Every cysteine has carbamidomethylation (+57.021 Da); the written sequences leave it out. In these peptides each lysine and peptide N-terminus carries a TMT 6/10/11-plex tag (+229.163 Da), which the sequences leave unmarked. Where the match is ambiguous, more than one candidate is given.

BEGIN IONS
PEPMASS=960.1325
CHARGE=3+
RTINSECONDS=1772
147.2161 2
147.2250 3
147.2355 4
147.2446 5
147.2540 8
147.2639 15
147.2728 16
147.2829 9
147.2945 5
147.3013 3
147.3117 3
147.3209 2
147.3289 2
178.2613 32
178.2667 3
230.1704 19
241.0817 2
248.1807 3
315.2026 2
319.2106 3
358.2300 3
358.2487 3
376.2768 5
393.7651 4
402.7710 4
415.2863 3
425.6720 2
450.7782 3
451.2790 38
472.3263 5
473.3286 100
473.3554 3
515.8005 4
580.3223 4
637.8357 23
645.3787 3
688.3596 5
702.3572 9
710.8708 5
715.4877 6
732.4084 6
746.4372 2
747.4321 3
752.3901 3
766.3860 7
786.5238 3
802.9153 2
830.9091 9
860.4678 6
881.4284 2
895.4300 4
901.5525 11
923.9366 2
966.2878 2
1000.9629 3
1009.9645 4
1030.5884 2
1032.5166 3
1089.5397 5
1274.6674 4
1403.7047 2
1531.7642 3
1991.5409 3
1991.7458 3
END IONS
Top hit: QKAN[+0.9840]EEDEQEEGGDGASGDPK 99%
Modified residues: deamidation on N4 | Calculated mass: 2877.3721 Da | Mass error: +1.3 ppm | Cleavages seen: 17 of 20 | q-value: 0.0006 | Order taken from the database: G13-D14, G15-A16, G18-D19
Annotation:
| m/z | ion |
|---|---|
| 376.2768 | y1 |
| 473.3286 | y2 |
| 645.3787 | y4 |
| 732.4084 | y5 |
| 860.4678 | y7 |
| 1032.5166 | y9 |
| 1089.5397 | y10 |
| 358.2300 | b1 |
| 715.4877 | b2 |
| 358.2487 | b2(2+) |
| 786.5238 | b3 |
| 393.7651 | b3(2+) |
| 901.5525 | b4 |
| 451.2790 | b4(2+) |
| 1030.5884 | b5 |
| 515.8005 | b5(2+) |
| 580.3223 | b6(2+) |
| 1274.6674 | b7 |
| 637.8357 | b7(2+) |
| 1403.7047 | b8 |
| 702.3572 | b8(2+) |
| 1531.7642 | b9 |
| 766.3860 | b9(2+) |
| 830.9091 | b10(2+) |
| 895.4300 | b11(2+) |
| 923.9366 | b12(2+) |
| 1009.9645 | b14(2+) |
| 1000.9629 | b14-H2O(2+) |
| 230.1704 | cleaved tag |

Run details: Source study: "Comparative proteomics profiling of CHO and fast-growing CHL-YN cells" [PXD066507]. The sample was prepared from Cricetulus griseus. Sample details: tmt channels: CHO-K1-IgG cells, CHL-YN-IgG cells, lung tissue (triplicates); fraction: 24. The digest was prepared with trypsin. These are HCD spectra acquired on Orbitrap Fusion Lumos.